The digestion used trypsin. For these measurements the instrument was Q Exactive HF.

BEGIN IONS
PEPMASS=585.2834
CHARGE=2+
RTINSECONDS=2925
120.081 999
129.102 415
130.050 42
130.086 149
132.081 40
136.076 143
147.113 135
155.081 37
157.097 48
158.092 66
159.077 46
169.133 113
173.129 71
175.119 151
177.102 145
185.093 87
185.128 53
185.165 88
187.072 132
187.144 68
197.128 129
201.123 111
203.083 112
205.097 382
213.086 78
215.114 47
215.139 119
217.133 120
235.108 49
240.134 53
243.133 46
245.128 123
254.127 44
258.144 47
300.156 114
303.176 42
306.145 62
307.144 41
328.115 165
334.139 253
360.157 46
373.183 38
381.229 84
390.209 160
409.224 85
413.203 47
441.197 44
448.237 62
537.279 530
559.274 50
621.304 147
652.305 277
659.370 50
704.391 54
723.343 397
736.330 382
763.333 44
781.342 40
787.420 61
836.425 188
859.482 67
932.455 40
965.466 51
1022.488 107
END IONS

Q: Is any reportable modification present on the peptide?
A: No modifications to list.

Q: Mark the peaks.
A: y1 +R = 175.119, y3 +AG = 303.176, y4 +S = 390.209, y5 +F = 537.279, y6 +D = 652.305, y7 +A = 723.343, y8 +L = 836.425, y9 +E = 965.466, y10 +G = 1022.488, b2 +FG = 205.097, b3 +E = 334.139, y1-NH3 = 158.092, y2-NH3 = 215.114, y4-NH3 = 373.183, a2 = 177.102, a3 = 306.145, SA internal = 159.077, LA internal = 185.128, GE internal = 187.072, EL-CO internal = 215.139, FS internal = 235.108, EL internal = 243.133, GEL internal = 300.156, F immonium = 120.081

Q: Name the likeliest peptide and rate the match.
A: {"FGELADFSAGR": "99%"}

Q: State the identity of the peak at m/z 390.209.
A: m/z 390.209 corresponds to y4, i.e. the last 4 residues (SAGR), charge 1+.

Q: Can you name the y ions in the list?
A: y1, y3, y4, y5, y6, y7, y8, y9 and y10.

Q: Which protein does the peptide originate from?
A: Allergen Asp f 7 (AFUA_4G06670, O42799, Aspergillus fumigatus), residues 251 to 261.